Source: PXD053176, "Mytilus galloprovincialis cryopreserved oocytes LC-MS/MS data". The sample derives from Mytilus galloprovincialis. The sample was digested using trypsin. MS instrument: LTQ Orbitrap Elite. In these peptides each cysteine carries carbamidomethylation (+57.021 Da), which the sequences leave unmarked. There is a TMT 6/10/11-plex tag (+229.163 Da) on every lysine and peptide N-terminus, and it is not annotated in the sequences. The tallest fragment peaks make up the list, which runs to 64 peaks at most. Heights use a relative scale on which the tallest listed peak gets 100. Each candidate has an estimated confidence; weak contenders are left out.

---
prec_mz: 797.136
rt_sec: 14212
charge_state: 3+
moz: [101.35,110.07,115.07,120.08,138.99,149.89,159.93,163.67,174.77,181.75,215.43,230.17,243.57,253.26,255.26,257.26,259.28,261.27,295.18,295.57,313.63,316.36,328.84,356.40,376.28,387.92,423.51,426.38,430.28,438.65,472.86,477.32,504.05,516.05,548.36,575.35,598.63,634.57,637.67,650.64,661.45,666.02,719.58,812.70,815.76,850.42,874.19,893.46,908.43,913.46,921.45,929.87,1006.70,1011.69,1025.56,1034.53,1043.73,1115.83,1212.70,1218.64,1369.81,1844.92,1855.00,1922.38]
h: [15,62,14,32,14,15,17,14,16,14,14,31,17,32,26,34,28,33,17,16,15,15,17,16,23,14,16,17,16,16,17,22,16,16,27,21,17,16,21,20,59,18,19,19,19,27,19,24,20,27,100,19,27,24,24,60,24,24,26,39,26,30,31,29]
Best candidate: GTEFEGAIIALFHLIATK
Conf.: 0.90
PTMs: only the fixed ones | Chemical formula: C107[13C]8H183N23[15N]2O29 | Monoisotopic mass: 2388.3823 Da | Backbone bonds with an ion: 8 of 17 | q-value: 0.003 | Source protein: Protein transport protein SEC61 subunit alpha (MGAL_10B021873, A0A8B6CQ13)
Annotation:
imm. H 110.07
imm. F 120.08
tag ion 230.17
y1 376.28
y2 477.32
y3 548.36
y4 661.45
b6 850.42
a7 893.46
b7 921.45
b8 1034.53
b10 1218.64